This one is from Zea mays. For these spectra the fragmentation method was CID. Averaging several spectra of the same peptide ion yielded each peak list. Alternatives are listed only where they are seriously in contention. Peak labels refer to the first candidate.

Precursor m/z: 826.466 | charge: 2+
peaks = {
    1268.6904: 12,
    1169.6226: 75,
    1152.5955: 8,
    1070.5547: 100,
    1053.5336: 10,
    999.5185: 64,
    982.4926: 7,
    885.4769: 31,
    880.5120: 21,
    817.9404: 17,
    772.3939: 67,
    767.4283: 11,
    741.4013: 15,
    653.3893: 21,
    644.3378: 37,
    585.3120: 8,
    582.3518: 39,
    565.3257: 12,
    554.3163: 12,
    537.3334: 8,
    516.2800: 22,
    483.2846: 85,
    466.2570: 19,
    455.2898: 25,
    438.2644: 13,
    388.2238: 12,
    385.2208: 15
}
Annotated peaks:
y_3 +NVR	388.2238
y_4 +Q	516.2800
y_5 +Q	644.3378
y_6 +Q	772.3939
y_7 +L	885.4769
y_8 +N	999.5185
y_9 +A	1070.5547
y_10 +V	1169.6226
y_10^2+	585.3120
y_11 +V	1268.6904
y_13^2+ +VN	741.4013
b_5	483.2846
b_6 +V	582.3518
b_7 +A	653.3893
b_8 +N	767.4283
b_9 +L	880.5120
y_8-17	982.4926
y_9-17	1053.5336
y_10-17	1152.5955
b_5-17	466.2570
b_6-17	565.3257
a_5	455.2898
precursor-17^2+	817.9404
ID: AVVNVVANLQQQNVR - 0.99
Explained intensity: 94%